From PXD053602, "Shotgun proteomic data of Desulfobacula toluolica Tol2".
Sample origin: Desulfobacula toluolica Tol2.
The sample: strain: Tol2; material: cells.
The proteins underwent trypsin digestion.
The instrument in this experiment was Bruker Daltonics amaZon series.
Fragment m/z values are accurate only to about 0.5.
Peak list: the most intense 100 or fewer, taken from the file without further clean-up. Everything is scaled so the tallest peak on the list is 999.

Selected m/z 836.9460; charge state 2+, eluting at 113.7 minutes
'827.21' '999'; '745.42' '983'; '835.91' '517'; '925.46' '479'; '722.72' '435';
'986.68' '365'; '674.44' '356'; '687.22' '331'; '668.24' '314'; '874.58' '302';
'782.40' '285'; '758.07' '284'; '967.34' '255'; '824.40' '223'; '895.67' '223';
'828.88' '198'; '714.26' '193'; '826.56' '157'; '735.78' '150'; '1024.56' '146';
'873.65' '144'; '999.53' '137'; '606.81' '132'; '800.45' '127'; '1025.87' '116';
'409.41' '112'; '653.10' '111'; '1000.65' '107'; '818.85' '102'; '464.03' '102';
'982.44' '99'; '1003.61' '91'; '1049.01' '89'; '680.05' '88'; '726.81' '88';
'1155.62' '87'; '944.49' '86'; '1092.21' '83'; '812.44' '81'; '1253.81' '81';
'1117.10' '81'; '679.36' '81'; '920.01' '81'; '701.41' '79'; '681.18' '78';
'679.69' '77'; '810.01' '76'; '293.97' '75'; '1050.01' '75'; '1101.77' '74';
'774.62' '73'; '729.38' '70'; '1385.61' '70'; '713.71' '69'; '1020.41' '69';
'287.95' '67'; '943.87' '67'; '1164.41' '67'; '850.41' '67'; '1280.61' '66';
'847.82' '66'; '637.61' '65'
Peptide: VETIEDLKAPLAFAR, 99%
Molecular formula: C76H125N19O23
Intensity explained: 31%
Cleavages seen: 7 of 14
Protein match: CO-methylating acetyl-CoA synthase (cdhC, K0N5L0)
Protein positions: 57-71
Organism: Desulfobacula toluolica
Neutral mass: 1671.877 Da
Order not shown by the fragments: V1-E2, T3-E5, P10-A12, F13-R15
Peak labels:
y_6 674.44
b_6 687.22
y_13++ 722.72
y_7 745.42
b_7-H2O 782.40
b_7 800.45
y_8 873.65
y_9 986.68
b_9 999.53
b_9 iso1 1000.65
y_10 1101.77
b_12 1280.61